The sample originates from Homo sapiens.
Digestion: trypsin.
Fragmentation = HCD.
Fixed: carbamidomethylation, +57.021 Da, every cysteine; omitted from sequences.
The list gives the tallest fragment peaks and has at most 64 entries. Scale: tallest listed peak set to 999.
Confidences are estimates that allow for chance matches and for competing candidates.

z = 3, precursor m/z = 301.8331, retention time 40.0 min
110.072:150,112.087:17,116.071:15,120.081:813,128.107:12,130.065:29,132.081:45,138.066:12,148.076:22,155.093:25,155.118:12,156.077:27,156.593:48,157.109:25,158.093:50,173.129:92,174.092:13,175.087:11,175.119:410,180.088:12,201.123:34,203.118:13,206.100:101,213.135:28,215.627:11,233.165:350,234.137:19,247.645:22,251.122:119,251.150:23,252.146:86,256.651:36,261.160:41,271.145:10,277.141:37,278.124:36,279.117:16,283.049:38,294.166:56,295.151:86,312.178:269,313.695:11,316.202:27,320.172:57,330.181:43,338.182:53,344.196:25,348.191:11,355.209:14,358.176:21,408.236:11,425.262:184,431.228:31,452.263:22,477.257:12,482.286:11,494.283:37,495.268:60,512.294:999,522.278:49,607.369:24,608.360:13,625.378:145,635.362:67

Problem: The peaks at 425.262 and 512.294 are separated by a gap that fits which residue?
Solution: The gap is 87.032, which matches serine (S), residue mass 87.032.

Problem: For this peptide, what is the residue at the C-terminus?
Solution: It is arginine (R).

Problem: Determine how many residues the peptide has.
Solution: Residue count: 7.

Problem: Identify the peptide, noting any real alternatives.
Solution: MFLSIHR
Conf.: confident, 99%

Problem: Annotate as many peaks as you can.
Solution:
- 110.072: imm. H
- 112.087: imm. R-NH3
- 120.081: imm. F
- 156.593: y2(2+)
- 157.109: y1-H2O
- 158.093: y1-NH3
- 173.129: LS-CO internal
- 175.119: y1
- 201.123: LS internal
- 213.135: y3(2+)
- 233.165: FL-CO internal
- 247.645: y4-H2O(2+)
- 251.122: a2
- 251.150: IH internal
- 256.651: y4(2+)
- 261.160: FL internal
- 279.117: b2
- 294.166: y2-H2O
- 295.151: y2-NH3
- 312.178: y2
- 320.172: SIH-H2O internal
- 330.181: FLS-H2O internal
- 338.182: SIH internal
- 348.191: FLS internal
- 408.236: y3-NH3
- 425.262: y3
- 494.283: y4-H2O
- 495.268: y4-NH3
- 512.294: y4
- 607.369: y5-H2O
- 625.378: y5